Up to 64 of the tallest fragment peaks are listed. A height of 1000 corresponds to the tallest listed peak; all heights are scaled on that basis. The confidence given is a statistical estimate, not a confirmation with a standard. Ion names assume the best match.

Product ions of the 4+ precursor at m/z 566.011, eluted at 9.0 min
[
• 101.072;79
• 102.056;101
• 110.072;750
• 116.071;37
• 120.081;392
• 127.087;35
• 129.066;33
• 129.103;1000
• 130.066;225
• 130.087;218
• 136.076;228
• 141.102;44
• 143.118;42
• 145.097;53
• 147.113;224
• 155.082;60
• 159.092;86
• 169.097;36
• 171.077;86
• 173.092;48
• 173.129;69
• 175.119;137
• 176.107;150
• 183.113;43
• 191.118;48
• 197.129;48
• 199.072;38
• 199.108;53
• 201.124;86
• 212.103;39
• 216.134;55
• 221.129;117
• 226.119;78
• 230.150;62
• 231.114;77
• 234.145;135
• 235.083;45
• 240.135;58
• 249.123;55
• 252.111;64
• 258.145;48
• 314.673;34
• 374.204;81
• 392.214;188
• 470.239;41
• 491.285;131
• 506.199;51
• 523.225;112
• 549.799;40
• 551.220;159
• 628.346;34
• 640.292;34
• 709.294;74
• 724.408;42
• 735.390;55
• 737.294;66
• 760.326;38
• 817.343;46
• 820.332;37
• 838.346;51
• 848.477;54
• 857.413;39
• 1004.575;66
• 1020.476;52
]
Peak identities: imm(Q) at 101.07, imm(H) at 110.07, y1-H2O at 129.10, y1-NH3 at 130.09, imm(Y) at 136.08, y1 at 147.11, y3-H2O 2+ at 159.09, a2 at 171.08, b2 at 199.07, y2-H2O at 216.13, int(TK) at 230.15, y2 at 234.15, int(VGT-H2O) at 240.14, int(NH) at 252.11, int(VGT) at 258.15, y6 2+ at 314.67, y4-H2O at 374.20, y4 at 392.21, y5 at 491.29, a5 at 523.23, b5 at 551.22, y6 at 628.35, b6 at 737.29, b13 2+ at 760.33, b14 2+ at 817.34, b7-H2O at 820.33, b7 at 838.35, y8 at 857.41, y9 at 1020.48
Sequence: [Gln->pyro-Glu]-QSTNHWTSSTKYDNHVGTSK
Assignment confidence: confident, 99%
Chemical formula: C96H141N29O35 | Intensity explained: 62% | Bond coverage: 12 of 19 | Protein match: Cingulin (CGN, Q9P2M7) | Position in protein: 230-249 | Observed mass: 2260.015 Da | Stretches of unproven order: Q1-S2, T3-H5, S8-K11, G17-T18

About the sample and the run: This sample is of Homo sapiens origin. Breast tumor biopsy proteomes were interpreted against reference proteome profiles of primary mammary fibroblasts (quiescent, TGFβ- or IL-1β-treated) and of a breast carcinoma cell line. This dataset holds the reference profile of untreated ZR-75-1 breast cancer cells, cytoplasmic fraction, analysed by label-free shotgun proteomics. Recorded for this sample: strain: ZR-75-1; material: cultured breast cancer cells; health: breast carcinoma cell line; method: label-free LC-MS/MS, Q Exactive. The enzyme used for digestion was trypsin. Ions fragmented via HCD.